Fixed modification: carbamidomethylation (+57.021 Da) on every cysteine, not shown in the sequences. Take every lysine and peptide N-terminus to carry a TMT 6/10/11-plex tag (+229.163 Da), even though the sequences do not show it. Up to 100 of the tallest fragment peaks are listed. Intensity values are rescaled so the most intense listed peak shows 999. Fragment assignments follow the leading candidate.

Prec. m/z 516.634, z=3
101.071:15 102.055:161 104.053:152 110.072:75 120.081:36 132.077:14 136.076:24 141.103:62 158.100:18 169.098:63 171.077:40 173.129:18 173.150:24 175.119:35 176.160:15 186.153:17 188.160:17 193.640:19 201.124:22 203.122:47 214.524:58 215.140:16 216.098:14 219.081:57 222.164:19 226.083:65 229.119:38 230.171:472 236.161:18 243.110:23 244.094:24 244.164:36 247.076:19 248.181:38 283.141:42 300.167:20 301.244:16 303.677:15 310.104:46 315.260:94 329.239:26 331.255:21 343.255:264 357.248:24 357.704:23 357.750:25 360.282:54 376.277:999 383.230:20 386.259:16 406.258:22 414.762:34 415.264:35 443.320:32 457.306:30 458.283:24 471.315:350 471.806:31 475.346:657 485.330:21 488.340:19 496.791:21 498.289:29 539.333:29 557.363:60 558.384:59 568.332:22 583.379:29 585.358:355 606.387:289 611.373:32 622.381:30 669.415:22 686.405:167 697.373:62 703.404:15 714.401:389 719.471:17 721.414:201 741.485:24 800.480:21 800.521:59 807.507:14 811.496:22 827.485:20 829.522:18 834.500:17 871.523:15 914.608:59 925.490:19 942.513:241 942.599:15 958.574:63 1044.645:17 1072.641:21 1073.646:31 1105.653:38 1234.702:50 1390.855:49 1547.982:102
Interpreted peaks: 101.071 (immonium Q), 102.055 (immonium E), 104.053 (immonium M), 201.124 (LD-CO internal), 216.098 (NE-CO internal), 219.081 (DM-CO internal), 226.083 (NE-H2O internal), 229.119 (LD internal), 230.171 (tag ion), 243.110 (QN internal), 244.094 (NE internal), 247.076 (DM internal), 315.260 (a1), 343.255 (b1), 376.277 (y1), 443.320 (a2), 471.315 (b2), 475.346 (y2), 557.363 (a3), 568.332 (b3-NH3), 585.358 (b3), 606.387 (y3), 686.405 (a4), 697.373 (b4-NH3), 703.404 (y4-H2O), 714.401 (b4), 721.414 (y4), 827.485 (b5), 834.500 (y5), 925.490 (b6-NH3), 942.513 (b6)
Likeliest peptide: LQNELDMVK
Reliability: 0.99
Modifications: only the fixed ones | Formula: C62[13C]8H120N14[15N]2O20S | Intensity explained: 71% | Bond coverage: 8 of 8 | Protein match: DNA ligase 3 (LIG3, P49916) | Protein positions: 741-749 | Organism: Homo sapiens

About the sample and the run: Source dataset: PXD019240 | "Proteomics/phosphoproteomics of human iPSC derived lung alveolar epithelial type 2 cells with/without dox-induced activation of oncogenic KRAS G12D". Sample organism: Homo sapiens. Experimental condition: strain: iPSC line with NKX2-1 GFP and SFTPC tdTomato reporters; material: iPSC-derived alveolar epithelial type 2 cells; genotype: doxycycline-inducible KRAS G12D in AAVS1; extract: whole proteome; tmt mix: doxycycline vs vehicle. Cleaved with trypsin. Acquisition was done on Q Exactive HF-X. Note that fragments of known charge are reported as if singly charged.